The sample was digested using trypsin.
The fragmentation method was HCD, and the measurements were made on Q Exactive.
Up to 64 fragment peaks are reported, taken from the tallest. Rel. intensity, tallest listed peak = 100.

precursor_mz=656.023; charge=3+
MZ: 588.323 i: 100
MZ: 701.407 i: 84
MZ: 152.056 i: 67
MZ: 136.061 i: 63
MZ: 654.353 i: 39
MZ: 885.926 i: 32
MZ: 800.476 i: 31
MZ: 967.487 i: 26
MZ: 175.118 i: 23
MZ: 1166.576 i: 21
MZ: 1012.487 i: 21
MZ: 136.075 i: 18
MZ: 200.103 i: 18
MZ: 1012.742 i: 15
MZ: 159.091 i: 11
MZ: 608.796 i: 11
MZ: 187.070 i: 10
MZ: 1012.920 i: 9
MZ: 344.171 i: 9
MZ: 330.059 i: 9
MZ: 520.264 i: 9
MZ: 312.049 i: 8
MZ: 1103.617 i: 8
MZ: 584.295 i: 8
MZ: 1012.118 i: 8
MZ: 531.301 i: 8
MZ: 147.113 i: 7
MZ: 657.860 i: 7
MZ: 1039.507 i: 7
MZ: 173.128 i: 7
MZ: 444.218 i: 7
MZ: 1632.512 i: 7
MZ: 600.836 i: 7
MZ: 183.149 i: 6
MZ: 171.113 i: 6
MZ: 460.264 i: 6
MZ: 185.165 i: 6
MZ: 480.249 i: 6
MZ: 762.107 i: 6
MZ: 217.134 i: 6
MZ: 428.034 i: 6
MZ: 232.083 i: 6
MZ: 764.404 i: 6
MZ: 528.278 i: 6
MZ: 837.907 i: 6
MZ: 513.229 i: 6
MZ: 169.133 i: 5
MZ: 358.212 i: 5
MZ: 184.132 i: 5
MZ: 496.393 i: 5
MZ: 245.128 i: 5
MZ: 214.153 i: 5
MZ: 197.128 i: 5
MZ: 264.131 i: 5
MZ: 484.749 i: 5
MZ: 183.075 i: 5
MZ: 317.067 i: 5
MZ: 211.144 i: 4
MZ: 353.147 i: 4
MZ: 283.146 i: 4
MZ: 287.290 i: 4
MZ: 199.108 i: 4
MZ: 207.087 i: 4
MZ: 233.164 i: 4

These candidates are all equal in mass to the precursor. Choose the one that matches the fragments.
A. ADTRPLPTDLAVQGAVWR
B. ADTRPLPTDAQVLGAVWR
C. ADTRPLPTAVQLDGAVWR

Choice B (ADTRPLPTDAQVLGAVWR). Totals of matched b and y ions: 8 for A, 11 for B and 7 for C.

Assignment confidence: near certain, 99%
Ion assignments: immonium W (159.09); int(LG) (171.11); y1 (175.12); int(PL-CO) (183.15); b2 (187.07); int(PT) (199.11); int(AQ) (200.10); int(PL) (211.14); y2-NH3 (344.17); b4 (444.22); y3 (460.26); int(PTDAQ) (513.23); y4 (531.30); y5 (588.32); b6 (654.35); y6 (701.41); y7 (800.48); b9 (967.49); b11 (1166.58)